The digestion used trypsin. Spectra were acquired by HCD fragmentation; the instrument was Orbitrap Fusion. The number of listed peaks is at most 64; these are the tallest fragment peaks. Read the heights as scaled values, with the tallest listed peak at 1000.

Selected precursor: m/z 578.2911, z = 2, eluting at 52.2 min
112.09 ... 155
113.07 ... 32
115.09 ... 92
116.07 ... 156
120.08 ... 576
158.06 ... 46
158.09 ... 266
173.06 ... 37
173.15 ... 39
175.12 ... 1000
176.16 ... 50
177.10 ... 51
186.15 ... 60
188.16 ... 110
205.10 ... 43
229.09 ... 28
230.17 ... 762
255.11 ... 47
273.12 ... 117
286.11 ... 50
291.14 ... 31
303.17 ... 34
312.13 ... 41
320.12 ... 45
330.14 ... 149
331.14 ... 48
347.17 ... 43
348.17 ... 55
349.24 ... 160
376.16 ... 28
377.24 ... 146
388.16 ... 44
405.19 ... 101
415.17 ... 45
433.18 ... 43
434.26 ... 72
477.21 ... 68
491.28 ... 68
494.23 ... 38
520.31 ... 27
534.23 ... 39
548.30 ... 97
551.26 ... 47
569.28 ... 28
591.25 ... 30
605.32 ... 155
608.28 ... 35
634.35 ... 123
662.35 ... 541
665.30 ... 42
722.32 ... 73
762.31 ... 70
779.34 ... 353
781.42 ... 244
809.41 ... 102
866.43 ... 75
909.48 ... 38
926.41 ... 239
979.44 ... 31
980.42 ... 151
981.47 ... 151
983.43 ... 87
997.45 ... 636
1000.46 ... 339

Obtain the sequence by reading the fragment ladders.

For the precursor at m/z 578.2911 in charge state 2+, the neutral mass is 1154.568 Da.

Reading from the C-terminal end, the y series starts at water plus a proton (19.018):
y1 175.12: +156.10 = R
y3 347.17: +172.05 = a gap consistent with D + G
y4 494.23: +147.06 = F
y5 551.26: +57.03 = G
y6 608.28: +57.02 = G
y7 665.30: +57.02 = G
y8 722.32: +57.02 = G
y9 779.34: +57.02 = G
Subtract the last y ion from the whole peptide (MH+): 376.23 = F with the terminal +229.16

b ladder (N-terminus first), start = proton (1.007):
b1 377.24: +376.23 = F with the terminal +229.16
b2 434.26: +57.02 = G
b3 491.28: +57.02 = G
b4 548.30: +57.02 = G
b5 605.32: +57.02 = G
b6 662.35: +57.03 = G
b7 809.41: +147.06 = F
b8 866.43: +57.02 = G
b9 981.47: +115.04 = D
Subtract the last b ion from the whole peptide (MH+, less water): 156.09 = R

Peptide matched to the spectrum: (+229.16)-FGGGGGFGDR, computed mass 1154.567 Da.

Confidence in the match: firm, 99%
Interpreted peaks:
- 175.12: y1 +R
- 347.17: y3 +GD
- 494.23: y4 +F
- 551.26: y5 +G
- 608.28: y6 +G
- 665.30: y7 +G
- 722.32: y8 +G
- 779.34: y9 +G
- 377.24: b1 +(+229.16)-F
- 434.26: b2 +G
- 491.28: b3 +G
- 548.30: b4 +G
- 605.32: b5 +G
- 662.35: b6 +G
- 809.41: b7 +F
- 866.43: b8 +G
- 981.47: b9 +D
- 158.09: y1-NH3
- 273.12: y2-NH3
- 330.14: y3-NH3
- 477.21: y4-NH3
- 534.23: y5-NH3
- 591.25: y6-NH3
- 762.31: y9-NH3
- 349.24: a1
- 520.31: a4
- 634.35: a6
- 781.42: a7
- 569.28: prec-H2O 2+
- 173.06: internal GD
- 177.10: internal GF-CO
- 205.10: internal GF
- 229.09: internal GGGG
- 320.12: internal FGD
- 112.09: immonium R-NH3
- 120.08: immonium F
- 230.17: whole tag